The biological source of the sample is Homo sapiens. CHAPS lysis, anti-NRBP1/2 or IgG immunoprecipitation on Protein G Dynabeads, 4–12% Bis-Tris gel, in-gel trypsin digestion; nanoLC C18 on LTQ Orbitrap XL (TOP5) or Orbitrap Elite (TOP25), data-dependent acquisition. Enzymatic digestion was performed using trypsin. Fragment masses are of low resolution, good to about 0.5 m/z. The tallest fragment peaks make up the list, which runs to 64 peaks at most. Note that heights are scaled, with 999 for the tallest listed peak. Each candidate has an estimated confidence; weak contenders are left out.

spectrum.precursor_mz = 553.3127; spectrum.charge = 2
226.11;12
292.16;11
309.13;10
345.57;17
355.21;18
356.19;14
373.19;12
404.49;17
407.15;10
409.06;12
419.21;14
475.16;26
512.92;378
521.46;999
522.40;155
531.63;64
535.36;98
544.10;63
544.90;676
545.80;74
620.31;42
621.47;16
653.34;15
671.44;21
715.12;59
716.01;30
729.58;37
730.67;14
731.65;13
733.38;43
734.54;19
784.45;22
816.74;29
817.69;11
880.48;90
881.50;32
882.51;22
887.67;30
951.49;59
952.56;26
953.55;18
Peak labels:
* 620.31 = y5
* 733.38 = y6
* 880.48 = y7
* 951.49 = y8
* 671.44 = b6
* 784.45 = b7
* 621.47 = y5 iso1
* 734.54 = y6 iso1
* 881.50 = y7 iso1
* 952.56 = y8 iso1
Putative IDs:
1) [Delta:H(2)C(2)]-KAFLNAIM[Oxidation]R, probability 0.70
Precursor neutral mass: 1104.611 Da